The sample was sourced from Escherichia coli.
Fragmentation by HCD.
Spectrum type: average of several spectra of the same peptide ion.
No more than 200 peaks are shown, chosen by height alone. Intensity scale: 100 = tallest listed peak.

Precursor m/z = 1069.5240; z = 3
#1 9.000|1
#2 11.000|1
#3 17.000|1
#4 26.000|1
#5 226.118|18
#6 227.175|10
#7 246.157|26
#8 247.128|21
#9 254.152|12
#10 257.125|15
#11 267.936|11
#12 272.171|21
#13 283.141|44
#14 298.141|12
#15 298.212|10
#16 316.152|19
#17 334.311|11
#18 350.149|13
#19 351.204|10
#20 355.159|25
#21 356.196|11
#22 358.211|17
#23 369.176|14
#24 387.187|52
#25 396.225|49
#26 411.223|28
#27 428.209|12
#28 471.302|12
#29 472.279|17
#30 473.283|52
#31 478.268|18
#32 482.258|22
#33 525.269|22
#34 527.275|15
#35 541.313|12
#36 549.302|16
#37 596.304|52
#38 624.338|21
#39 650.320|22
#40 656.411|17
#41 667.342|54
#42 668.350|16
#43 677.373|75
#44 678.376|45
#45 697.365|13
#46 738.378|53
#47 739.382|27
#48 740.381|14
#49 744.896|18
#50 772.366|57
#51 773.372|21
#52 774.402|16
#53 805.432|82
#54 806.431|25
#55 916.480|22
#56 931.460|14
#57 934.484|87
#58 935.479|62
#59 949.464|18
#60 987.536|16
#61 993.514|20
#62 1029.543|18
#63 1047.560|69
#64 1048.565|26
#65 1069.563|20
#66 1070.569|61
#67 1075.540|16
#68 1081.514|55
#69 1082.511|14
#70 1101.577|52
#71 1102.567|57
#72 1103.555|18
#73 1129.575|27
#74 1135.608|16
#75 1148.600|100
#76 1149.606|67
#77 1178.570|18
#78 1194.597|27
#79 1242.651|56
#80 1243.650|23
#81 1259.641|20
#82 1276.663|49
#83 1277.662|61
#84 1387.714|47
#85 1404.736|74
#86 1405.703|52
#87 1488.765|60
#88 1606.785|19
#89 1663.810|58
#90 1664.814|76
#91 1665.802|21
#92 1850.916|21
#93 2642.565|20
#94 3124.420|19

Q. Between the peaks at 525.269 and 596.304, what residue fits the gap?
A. The interval measures 71.035 and matches alanine (A), residue mass 71.037.

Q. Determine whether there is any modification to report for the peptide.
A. None.

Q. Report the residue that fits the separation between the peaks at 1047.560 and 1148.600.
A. It works out to 101.040, which fits threonine (T) (residue mass 101.048).

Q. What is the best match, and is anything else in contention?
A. NPALEAAALDDIYWGCVQQTLEQGFNIAR
Chance of being right: 0.99

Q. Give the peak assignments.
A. 246.157 y2 | 473.283 y4 | 677.373 y6 | 805.432 y7 | 934.484 y8 | 1047.560 y9 | 1148.600 y10 | 1276.663 y11 | 1404.736 y12 | 1606.785 y14 | 1663.810 y15 | 1178.570 y20++ | 283.141 b3 | 396.225 b4 | 525.269 b5 | 596.304 b6 | 667.342 b7 | 738.378 b8 | 1081.514 b11 | 1194.597 b12 | 1029.543 y9-H2O | 1259.641 y11-NH3 | 1387.714 y12-NH3 | 650.320 b7-NH3 | 949.464 b10-NH3 | 257.125 QQ internal | 350.149 YW internal | 356.196 VQQ internal | 411.223 PALE internal | 428.209 LEQG internal | 482.258 PALEA internal | 668.350 b7 iso1 | 678.376 y6 iso1 | 739.382 b8 iso1 | 740.381 b8 iso2 | 806.431 y7 iso1 | 935.479 y8 iso1 | 1048.565 y9 iso1 | 1082.511 b11 iso1 | 1149.606 y10 iso1 | 1277.662 y11 iso1 | 1664.814 y15 iso1 | 1665.802 y15 iso2

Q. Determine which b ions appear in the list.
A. b3, b4, b5, b6, b7, b8, b11 and b12.